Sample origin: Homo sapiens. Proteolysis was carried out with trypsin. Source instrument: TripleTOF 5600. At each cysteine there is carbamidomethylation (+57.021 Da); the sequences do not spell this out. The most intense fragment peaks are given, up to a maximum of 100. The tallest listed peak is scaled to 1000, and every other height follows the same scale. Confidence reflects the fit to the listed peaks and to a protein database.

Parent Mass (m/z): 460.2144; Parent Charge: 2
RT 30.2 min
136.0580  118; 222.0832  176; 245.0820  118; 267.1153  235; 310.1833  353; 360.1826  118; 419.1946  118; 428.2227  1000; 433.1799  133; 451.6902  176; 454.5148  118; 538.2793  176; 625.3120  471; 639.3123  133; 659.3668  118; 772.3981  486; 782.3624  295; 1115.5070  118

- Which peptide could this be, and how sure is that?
  M[Oxidation]FSYIDK
Assignment confidence: 98%

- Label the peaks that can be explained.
  a_2 267.1153 | y_4 538.2793 | y_5 625.3120 | y_6 772.3981

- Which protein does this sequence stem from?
  Isoform 7 of Periphilin-1 (PPHLN1, Q8NEY8-7), residues 1 to 7.

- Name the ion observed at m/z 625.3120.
  m/z 625.3120 is labelled y_5, which refers to the last 5 residues (SYIDK), charge 1+.

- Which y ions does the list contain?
  y4, y5 and y6.